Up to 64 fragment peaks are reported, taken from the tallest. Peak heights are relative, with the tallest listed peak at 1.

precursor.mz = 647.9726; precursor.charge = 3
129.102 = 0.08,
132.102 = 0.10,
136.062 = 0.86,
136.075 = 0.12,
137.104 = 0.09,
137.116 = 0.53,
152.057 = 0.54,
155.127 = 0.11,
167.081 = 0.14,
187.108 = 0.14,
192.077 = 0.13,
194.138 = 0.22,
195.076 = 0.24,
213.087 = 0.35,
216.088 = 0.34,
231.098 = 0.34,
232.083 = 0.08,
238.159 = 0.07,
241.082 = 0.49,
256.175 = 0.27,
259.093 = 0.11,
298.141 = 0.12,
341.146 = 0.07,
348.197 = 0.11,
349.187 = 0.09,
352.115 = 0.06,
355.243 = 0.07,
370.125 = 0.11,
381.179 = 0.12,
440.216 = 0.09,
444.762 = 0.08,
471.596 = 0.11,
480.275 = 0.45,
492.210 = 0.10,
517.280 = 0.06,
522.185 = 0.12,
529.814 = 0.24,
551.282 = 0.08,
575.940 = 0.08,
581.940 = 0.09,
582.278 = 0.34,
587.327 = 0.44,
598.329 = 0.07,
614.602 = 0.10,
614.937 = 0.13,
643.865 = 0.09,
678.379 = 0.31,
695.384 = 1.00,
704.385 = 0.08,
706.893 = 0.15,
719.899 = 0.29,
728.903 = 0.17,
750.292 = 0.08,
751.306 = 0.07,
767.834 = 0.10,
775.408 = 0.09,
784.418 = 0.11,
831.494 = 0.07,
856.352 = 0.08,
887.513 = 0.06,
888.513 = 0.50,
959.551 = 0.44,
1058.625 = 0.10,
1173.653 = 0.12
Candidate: EEETS(+79.97)IDVAGK(+8.01)PNEVTK(+8.01)
Reliability: 0.85
Next best: EEET(+79.97)SIDVAGK(+8.01)PNEVTK(+8.01) (prob. 0.10)
These differ only in where the modification sits.
Theoretical neutral mass: 1940.8951 Da; Precursor error: +0.5 ppm; Matched intensity: 50%; Backbone bonds with an ion: 12 of 16; Protein match: Monocarboxylate transporter 1 (SLC16A1, P53985); Protein's organism: Homo sapiens; Order not shown by the fragments: E3-S5, N13-E14
Interpreted peaks, assuming the first: y1-H2O at 137.12; y1 at 155.13; int(GK(+8.01)) at 194.14; a2 at 231.10; b2-H2O at 241.08; y2 at 256.18; b2 at 259.09; int(PNE) at 341.15; y6++ at 348.20; y3 at 355.24; b3-H2O at 370.13; int(PNEV) at 440.22; y8++ at 444.76; y9++ at 480.28; y10++ at 529.81; y11++ at 587.33; y5 at 598.33; y12++ at 643.87; y6 at 695.38; y14-H3PO4++ at 728.90; y7 at 831.49; y8 at 888.51; y9 at 959.55; y10 at 1058.63; y11 at 1173.65

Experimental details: This sample is of Homo sapiens origin. The measurements were made on Orbitrap Fusion.